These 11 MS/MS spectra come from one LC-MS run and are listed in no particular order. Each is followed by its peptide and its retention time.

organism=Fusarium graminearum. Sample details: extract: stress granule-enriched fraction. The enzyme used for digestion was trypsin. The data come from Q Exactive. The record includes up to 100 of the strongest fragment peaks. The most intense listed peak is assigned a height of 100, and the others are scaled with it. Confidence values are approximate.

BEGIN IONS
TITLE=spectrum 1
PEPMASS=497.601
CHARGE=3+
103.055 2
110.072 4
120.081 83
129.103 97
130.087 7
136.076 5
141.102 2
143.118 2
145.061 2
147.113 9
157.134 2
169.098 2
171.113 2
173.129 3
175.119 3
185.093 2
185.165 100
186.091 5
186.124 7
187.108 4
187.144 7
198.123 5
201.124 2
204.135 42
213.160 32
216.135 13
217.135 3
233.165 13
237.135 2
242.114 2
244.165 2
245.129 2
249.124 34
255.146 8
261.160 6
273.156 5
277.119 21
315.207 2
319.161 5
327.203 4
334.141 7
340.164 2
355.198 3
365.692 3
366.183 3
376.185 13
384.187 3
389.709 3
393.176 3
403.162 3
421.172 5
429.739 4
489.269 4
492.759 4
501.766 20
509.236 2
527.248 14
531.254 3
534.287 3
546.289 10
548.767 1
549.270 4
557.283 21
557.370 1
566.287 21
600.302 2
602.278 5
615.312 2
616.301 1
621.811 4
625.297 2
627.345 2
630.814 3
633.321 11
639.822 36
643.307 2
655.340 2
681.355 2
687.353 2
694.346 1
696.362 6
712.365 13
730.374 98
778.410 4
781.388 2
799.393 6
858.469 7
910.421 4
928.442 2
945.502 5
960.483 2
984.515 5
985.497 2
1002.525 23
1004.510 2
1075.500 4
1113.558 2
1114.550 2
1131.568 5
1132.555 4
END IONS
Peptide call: VLFEGSKPSGLGN(deam)GK (secure)
Peak identities: immonium F at 120.08, y1-H2O at 129.10, y1-NH3 at 130.09, int. GL-CO at 143.12, int. GS at 145.06, y1 at 147.11, int. GL at 171.11, int. PS at 185.09, a2 at 185.17, y2-H2O at 186.12, y2-NH3 at 187.11, int. SK-H2O at 198.12, y2 at 204.14, b2 at 213.16, int. SK at 216.14, int. LF-CO at 233.17, int. PSG at 242.11, int. FE-CO at 249.12, int. GSK-H2O at 255.15, int. LF at 261.16, int. GSK at 273.16, int. FE at 277.12, y3 at 319.16, int. FEG at 334.14, int. PSGL at 355.20, y8²⁺ at 365.69, y4 at 376.19, int. FEGS at 421.17, b8²⁺ at 429.74, b4 at 489.27, b10-H2O²⁺ at 492.76, b10²⁺ at 501.77, int. PSGLGN(deam) at 527.25, b5 at 546.29, y12-H2O²⁺ at 557.28, y12²⁺ at 566.29, b6-H2O at 615.31, y7-NH3 at 616.30, y13-H2O²⁺ at 630.81, b6 at 633.32, y13²⁺ at 639.82, y14-H2O²⁺ at 687.35, y14²⁺ at 696.36, y8-H2O at 712.37, y8 at 730.37, b8 at 858.47, b9 at 945.50, b10-H2O at 984.52, b10-NH3 at 985.50, b10 at 1002.53, y12-H2O at 1113.56, y12-NH3 at 1114.55, y12 at 1131.57
Retention time: 31.8 min

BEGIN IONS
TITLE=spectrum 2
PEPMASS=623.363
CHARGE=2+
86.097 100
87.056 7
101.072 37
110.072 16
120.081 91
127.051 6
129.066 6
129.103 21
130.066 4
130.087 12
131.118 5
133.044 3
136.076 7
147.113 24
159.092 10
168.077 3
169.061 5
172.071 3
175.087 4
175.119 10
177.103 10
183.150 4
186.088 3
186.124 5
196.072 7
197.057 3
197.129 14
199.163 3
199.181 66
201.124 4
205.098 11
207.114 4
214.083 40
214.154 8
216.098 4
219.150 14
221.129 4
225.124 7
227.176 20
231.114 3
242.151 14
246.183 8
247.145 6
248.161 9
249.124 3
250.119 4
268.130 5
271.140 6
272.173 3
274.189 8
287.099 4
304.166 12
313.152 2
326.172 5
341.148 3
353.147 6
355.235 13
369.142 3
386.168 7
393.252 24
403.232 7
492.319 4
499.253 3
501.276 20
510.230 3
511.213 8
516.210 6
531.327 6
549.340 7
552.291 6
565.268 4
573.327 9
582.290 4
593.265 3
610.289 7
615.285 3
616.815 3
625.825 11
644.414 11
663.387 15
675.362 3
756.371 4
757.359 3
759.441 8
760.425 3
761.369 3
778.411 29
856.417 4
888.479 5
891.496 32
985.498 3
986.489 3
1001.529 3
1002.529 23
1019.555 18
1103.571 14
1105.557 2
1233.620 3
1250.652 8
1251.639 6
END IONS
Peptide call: LLQIN(deam)NGVFVK (probable) or LLQINN(deam)GVFVK (outside chance)
These differ only in where the modification sits.
Peak identities (top candidate): immonium L/I at 86.10, immonium N at 87.06, immonium Q at 101.07, immonium F at 120.08, y1-H2O at 129.10, y1-NH3 at 130.09, y1 at 147.11, int. NG at 172.07, a2 at 199.18, int. LQ-CO at 214.15, int. VF-CO at 219.15, b2 at 227.18, int. LQ at 242.15, y2 at 246.18, int. VF at 247.15, int. NGV at 271.14, int. N(deam)NG at 287.10, int. GVF at 304.17, b3 at 355.24, int. N(deam)NGV at 386.17, y3 at 393.25, y4 at 492.32, y5 at 549.34, y6 at 663.39, y7 at 778.41, y8 at 891.50, y9-NH3 at 1002.53, y9 at 1019.56
Retention time: 47.8 min

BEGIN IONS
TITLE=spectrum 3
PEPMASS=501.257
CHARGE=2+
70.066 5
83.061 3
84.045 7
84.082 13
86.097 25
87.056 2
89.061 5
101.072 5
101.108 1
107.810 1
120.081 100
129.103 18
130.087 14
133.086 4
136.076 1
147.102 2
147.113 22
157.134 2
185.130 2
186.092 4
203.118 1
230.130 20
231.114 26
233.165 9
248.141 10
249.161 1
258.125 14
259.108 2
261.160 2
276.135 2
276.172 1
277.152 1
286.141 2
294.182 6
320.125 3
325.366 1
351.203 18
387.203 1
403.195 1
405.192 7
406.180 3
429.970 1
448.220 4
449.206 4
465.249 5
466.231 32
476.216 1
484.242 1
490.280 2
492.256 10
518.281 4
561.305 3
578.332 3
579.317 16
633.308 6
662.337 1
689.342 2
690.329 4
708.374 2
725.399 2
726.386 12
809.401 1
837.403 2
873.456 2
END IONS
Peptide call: QFFLN(deam)GFK (secure)
Peak identities: immonium Q-NH3 at 84.05, immonium K-NH3 at 84.08, immonium L/I at 86.10, a1 at 101.07, immonium K at 101.11, immonium F at 120.08, y1-H2O at 129.10, y1-NH3 at 130.09, y1 at 147.11, int. FL-CO at 233.17, a2 at 248.14, b2-H2O at 258.13, b2-NH3 at 259.11, int. FL at 261.16, b2 at 276.14, y2-H2O at 276.17, int. LN(deam)G at 286.14, y2 at 294.18, int. N(deam)GF at 320.13, y3 at 351.20, b3-H2O at 405.19, b3-NH3 at 406.18, y4-H2O at 448.22, y4-NH3 at 449.21, y4 at 466.23, precursor-H2O²⁺ at 492.26, b4-H2O at 518.28, y5 at 579.32, b5-H2O at 633.31, b6-H2O at 690.33, y6 at 726.39, b7-H2O at 837.40, y7 at 873.46
Retention time: 50.2 min

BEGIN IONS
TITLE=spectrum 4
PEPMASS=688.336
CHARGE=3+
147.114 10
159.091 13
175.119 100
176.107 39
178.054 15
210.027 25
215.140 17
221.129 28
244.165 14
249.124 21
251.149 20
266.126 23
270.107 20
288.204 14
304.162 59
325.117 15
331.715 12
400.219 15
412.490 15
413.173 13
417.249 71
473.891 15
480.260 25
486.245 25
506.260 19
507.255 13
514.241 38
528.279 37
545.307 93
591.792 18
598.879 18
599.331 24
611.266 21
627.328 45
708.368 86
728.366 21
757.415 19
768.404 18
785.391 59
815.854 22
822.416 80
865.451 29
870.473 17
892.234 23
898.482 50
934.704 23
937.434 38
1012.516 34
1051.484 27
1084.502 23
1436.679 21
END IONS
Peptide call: FTGAHITGLNNN(deam)NYQIER (probable)
Peak identities: y1 at 175.12, int. IT at 215.14, a2 at 221.13, b2 at 249.12, int. HI at 251.15, int. GAH at 266.13, y2 at 304.16, y3-NH3 at 400.22, y3 at 417.25, a5 at 486.25, b5 at 514.24, y4-NH3 at 528.28, y4 at 545.31, a6 at 599.33, b6 at 627.33, y5 at 708.37, b7 at 728.37, b8 at 785.39, y6 at 822.42, b9 at 898.48, y7 at 937.43, b10 at 1012.52, y8 at 1051.48, y12 at 1436.68
Retention time: 36.6 min

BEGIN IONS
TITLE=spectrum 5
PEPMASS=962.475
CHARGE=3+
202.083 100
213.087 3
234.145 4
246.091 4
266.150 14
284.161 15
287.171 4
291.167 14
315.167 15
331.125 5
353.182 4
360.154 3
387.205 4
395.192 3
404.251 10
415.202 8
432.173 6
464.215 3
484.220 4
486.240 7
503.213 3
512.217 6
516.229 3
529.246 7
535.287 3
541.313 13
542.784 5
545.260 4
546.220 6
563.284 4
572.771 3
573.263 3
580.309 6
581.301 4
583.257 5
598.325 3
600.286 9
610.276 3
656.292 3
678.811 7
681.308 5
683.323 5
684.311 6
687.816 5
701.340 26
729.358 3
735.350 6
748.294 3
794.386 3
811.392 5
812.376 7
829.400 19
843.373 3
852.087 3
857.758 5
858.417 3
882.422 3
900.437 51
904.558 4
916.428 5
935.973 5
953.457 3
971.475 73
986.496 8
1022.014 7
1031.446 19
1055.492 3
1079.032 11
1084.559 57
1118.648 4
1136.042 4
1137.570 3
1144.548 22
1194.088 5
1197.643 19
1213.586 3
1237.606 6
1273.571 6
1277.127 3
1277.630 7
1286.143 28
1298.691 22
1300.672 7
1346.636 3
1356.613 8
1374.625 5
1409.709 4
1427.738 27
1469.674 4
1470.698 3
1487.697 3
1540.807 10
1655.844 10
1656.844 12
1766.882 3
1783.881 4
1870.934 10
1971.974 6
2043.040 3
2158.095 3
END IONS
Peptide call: SNLPSVMNATSQDIETLLAAQC(cam)HLGSK (secure)
Peak identities: b2 at 202.08, y2 at 234.15, int. MN at 246.09, int. PSV-H2O at 266.15, int. PSV at 284.16, a3 at 287.17, y3 at 291.17, b3 at 315.17, int. SQD at 331.13, b4-NH3 at 395.19, y4 at 404.25, y7²⁺ at 415.20, int. TSQD at 432.17, y9²⁺ at 486.24, int. PSVMN at 529.25, y5 at 541.31, y10²⁺ at 542.78, b6-H2O at 580.31, b6-NH3 at 581.30, b6 at 598.33, int. PSVMNA at 600.29, y6-H2O at 683.32, y6-NH3 at 684.31, y6 at 701.34, b7 at 729.36, y7-H2O at 811.39, y7-NH3 at 812.38, y7 at 829.40, y24³⁺ at 857.76, y8-H2O at 882.42, y8 at 900.44, y17²⁺ at 935.97, y9-H2O at 953.46, y9 at 971.48, y18²⁺ at 986.50, y19²⁺ at 1022.01, y20²⁺ at 1079.03, y10 at 1084.56, y21-NH3²⁺ at 1136.04, y21²⁺ at 1144.55, y22²⁺ at 1194.09, y11 at 1197.64, y23²⁺ at 1237.61, y24-H2O²⁺ at 1277.13, y24-NH3²⁺ at 1277.63, y24²⁺ at 1286.14, y12 at 1298.69, y13-H2O at 1409.71, y13 at 1427.74, y14 at 1540.81, y15 at 1655.84, y15 13C at 1656.84, y16-NH3 at 1766.88, y17 at 1870.93, y18 at 1971.97, y19 at 2043.04
Retention time: 66.5 min

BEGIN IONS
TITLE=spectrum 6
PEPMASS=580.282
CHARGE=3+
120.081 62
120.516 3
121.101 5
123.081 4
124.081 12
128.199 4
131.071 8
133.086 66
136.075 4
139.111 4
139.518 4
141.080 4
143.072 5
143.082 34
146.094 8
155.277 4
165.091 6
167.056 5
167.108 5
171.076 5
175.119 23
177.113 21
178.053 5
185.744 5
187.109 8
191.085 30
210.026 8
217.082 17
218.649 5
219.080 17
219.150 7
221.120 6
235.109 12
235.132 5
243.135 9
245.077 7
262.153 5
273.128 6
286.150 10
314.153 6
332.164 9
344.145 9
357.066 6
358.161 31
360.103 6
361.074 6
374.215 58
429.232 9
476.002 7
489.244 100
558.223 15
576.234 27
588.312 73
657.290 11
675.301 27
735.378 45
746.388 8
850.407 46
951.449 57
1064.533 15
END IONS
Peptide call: SMIEDVITDFVN(deam)AQR (secure)
Peak identities: immonium F at 120.08, y1 at 175.12, a2 at 191.09, int. TD at 217.08, b2 at 219.08, int. IE at 243.14, int. ED at 245.08, y2-NH3 at 286.15, b3-H2O at 314.15, b3 at 332.16, int. EDV at 344.15, int. IED at 358.16, y3 at 374.22, int. DVIT at 429.23, y4 at 489.24, b5-H2O at 558.22, b5 at 576.23, y5 at 588.31, b6-H2O at 657.29, b6 at 675.30, y6 at 735.38, y7 at 850.41, y8 at 951.45, y9 at 1064.53
Retention time: 72.1 min

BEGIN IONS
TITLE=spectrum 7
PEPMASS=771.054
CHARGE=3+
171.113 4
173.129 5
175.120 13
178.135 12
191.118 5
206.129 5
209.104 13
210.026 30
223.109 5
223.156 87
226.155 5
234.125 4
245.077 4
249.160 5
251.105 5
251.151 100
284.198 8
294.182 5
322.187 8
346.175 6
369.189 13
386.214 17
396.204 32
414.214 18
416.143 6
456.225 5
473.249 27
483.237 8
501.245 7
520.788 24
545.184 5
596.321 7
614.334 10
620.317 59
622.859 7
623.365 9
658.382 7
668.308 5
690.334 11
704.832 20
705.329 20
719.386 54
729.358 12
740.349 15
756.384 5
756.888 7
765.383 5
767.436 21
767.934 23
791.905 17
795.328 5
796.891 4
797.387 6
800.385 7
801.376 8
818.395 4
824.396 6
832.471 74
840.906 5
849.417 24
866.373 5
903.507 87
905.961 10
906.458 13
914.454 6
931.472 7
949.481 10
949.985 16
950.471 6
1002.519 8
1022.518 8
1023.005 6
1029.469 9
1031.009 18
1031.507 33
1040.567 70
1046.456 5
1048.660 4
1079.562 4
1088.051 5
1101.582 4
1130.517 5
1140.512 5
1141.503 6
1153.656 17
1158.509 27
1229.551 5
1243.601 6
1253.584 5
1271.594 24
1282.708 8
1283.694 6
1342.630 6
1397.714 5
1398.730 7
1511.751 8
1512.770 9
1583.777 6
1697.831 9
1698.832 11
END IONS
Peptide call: HLYSLN(deam)ANDEIHALVFSPNR (secure)
Peak identities: y1 at 175.12, int. HA at 209.10, int. YS-CO at 223.11, a2 at 223.16, int. DE at 245.08, int. YS at 251.11, b2 at 251.15, int. ALV at 284.20, int. IHA at 322.19, y3-NH3 at 369.19, y3 at 386.21, b3-H2O at 396.20, b3 at 414.21, int. N(deam)AND at 416.14, y4-NH3 at 456.23, y4 at 473.25, b4-H2O at 483.24, b4 at 501.25, y9²⁺ at 520.79, b5-H2O at 596.32, b5 at 614.33, y5 at 620.32, b12²⁺ at 704.83, b12²⁺ 13C at 705.33, y6 at 719.39, b6 at 729.36, b13²⁺ at 740.35, y13²⁺ at 756.38, y13²⁺ 13C at 756.89, precursor-NH3³⁺ at 765.38, y14²⁺ at 791.91, b14²⁺ at 796.89, b14²⁺ 13C at 797.39, y7 at 832.47, y15-NH3²⁺ at 840.91, y15²⁺ at 849.42, y8 at 903.51, y16²⁺ at 905.96, y16²⁺ 13C at 906.46, y17²⁺ at 949.48, y17²⁺ 13C at 949.99, b9 at 1029.47, y18²⁺ at 1031.01, y18²⁺ 13C at 1031.51, y9 at 1040.57, a10 at 1130.52, b10-H2O at 1140.51, y10 at 1153.66, b10 at 1158.51, a11 at 1243.60, b11-H2O at 1253.58, b11 at 1271.59, y11 at 1282.71, y12 at 1397.71, y13 at 1511.75, y15 at 1697.83, y15 13C at 1698.83
Retention time: 50.6 min

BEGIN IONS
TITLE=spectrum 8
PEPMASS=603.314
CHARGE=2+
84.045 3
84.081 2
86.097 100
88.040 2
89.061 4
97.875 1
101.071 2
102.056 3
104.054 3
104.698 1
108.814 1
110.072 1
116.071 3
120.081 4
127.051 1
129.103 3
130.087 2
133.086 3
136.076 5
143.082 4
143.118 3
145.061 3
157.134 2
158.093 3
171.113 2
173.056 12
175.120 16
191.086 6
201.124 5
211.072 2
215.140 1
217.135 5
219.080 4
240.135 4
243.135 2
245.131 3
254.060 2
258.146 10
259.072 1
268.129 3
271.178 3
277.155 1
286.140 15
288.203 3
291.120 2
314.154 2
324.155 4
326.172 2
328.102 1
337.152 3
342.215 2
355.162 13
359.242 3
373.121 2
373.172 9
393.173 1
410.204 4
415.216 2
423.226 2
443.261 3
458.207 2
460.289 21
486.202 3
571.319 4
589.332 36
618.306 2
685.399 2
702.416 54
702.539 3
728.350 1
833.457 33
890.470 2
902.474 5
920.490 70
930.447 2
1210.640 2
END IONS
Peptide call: N(deam)GLSMLETALR (secure)
Peak identities: immonium E-H2O at 84.05, immonium L/I at 86.10, a1 at 88.04, immonium E at 102.06, immonium M at 104.05, int. GL-CO at 143.12, a2 at 145.06, y1-NH3 at 158.09, int. GL at 171.11, b2 at 173.06, y1 at 175.12, int. SM-CO at 191.09, int. LS at 201.12, int. LE-CO at 215.14, int. SM at 219.08, int. LE at 243.14, int. ML at 245.13, a3 at 258.15, b3-H2O at 268.13, y2-NH3 at 271.18, b3 at 286.14, y2 at 288.20, y3-NH3 at 342.22, b4-H2O at 355.16, y3 at 359.24, b4 at 373.17, int. LETA at 415.22, y4-NH3 at 443.26, y4 at 460.29, b5-H2O at 486.20, y5-H2O at 571.32, y5 at 589.33, y6 at 702.42, y7 at 833.46, y8-H2O at 902.47, y8 at 920.49
Retention time: 58.2 min

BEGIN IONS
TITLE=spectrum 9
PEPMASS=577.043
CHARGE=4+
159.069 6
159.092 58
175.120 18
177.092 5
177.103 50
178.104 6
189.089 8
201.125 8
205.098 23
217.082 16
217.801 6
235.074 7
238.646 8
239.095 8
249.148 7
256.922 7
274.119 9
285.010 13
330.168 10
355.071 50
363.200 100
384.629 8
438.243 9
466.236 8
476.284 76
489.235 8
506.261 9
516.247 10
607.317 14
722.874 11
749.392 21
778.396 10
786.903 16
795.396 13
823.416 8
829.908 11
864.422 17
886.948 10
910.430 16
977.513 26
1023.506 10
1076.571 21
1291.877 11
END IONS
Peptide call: GFTDLLSETGAHVLN(deam)SWLSTR (secure)
Peak identities: immonium W at 159.09, y1 at 175.12, a2 at 177.10, a2 13C at 178.10, int. ST at 189.09, int. LS at 201.13, b2 at 205.10, int. TD at 217.08, y4²⁺ at 238.65, int. SW at 274.12, int. TDL at 330.17, y3 at 363.20, y4 at 476.28, b5-H2O at 516.25, y10²⁺ at 607.32, y6 at 749.39, y15²⁺ at 829.91, y7 at 864.42, y8 at 977.51, y9 at 1076.57
Retention time: 75.1 min

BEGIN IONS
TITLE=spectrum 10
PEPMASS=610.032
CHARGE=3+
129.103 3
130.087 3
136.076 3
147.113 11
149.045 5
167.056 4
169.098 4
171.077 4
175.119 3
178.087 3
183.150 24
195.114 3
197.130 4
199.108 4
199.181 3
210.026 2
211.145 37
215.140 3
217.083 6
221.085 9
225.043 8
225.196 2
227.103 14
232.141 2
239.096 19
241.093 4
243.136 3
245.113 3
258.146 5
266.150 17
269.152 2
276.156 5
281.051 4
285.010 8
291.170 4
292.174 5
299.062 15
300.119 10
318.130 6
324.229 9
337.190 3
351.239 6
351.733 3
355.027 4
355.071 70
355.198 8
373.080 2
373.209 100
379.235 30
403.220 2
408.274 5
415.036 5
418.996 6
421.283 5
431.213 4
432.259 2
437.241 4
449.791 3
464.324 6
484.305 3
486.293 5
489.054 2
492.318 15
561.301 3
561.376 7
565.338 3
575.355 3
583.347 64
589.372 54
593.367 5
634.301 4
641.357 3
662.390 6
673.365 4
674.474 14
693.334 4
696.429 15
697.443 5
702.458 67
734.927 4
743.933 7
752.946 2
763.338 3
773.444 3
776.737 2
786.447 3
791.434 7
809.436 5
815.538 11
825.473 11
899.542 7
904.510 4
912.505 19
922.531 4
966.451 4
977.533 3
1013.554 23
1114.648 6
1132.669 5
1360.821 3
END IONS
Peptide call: PLIPPALLTSEIPLPEK (secure)
Peak identities: y1-H2O at 129.10, y1-NH3 at 130.09, y1 at 147.11, int. PA at 169.10, a2 at 183.15, int. PP at 195.11, int. LT-H2O at 197.13, int. PE-CO at 199.11, b2 at 211.15, int. LT at 215.14, int. SE at 217.08, int. PE at 227.10, int. EI at 243.14, y2-H2O at 258.15, int. PPA at 266.15, y2 at 276.16, y5²⁺ at 292.17, int. TSE-H2O at 300.12, int. TSE at 318.13, b3 at 324.23, y3-H2O at 355.20, y3 at 373.21, int. IPPA at 379.24, b4 at 421.28, int. LTSE at 431.21, int. PLPE at 437.24, y4 at 486.29, int. PPALL at 492.32, a6 at 561.38, y5-H2O at 565.34, y5 at 583.35, b6 at 589.37, int. PPALLT at 593.37, y6 at 696.43, b7 at 702.46, y14-H2O²⁺ at 743.93, b8 at 815.54, y7 at 825.47, y8 at 912.51, y9 at 1013.55, b11-H2O at 1114.65, b11 at 1132.67
Retention time: 66.9 min

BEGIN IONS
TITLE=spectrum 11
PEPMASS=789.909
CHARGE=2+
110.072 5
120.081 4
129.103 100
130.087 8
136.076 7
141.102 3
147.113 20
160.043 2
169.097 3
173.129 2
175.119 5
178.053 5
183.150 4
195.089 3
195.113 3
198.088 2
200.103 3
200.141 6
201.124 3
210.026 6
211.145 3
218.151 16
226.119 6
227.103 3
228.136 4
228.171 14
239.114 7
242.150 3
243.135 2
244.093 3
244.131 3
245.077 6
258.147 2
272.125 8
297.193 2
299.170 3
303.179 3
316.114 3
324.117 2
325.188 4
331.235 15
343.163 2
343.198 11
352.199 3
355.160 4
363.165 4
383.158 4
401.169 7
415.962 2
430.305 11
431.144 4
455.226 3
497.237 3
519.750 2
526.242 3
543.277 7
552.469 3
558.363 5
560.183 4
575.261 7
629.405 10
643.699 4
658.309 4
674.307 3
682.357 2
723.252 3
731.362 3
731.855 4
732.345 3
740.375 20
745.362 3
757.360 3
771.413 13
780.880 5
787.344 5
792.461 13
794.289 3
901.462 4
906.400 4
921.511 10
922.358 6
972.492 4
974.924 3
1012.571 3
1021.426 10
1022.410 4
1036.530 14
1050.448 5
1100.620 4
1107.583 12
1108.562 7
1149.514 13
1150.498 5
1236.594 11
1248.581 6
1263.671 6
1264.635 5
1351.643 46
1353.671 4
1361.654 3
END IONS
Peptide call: VKDEAN(deam)EYAQVLAK (probable)
Peak identities: y1-H2O at 129.10, y1-NH3 at 130.09, immonium Y at 136.08, y1 at 147.11, int. AQ at 200.10, y2-H2O at 200.14, y2-NH3 at 201.12, b2-NH3 at 211.15, y2 at 218.15, int. QV at 228.14, b2 at 228.17, int. KD at 244.13, int. DE at 245.08, int. AQV at 299.17, int. DEA at 316.11, b3-H2O at 325.19, y3 at 331.24, b3 at 343.20, int. YAQ at 363.17, y4 at 430.31, int. DEAN(deam) at 431.14, b5-NH3 at 526.24, b5 at 543.28, y5 at 558.36, b10²⁺ at 575.26, y6 at 629.41, b6 at 658.31, y13-H2O²⁺ at 731.36, y13-NH3²⁺ at 731.86, y13²⁺ at 740.38, b7 at 787.34, y7 at 792.46, y8 at 921.51, y9 at 1036.53, y10 at 1107.58, b10 at 1149.51, y11 at 1236.59, b11 at 1248.58, y12 at 1351.64, b12 at 1361.65
Retention time: 33.5 min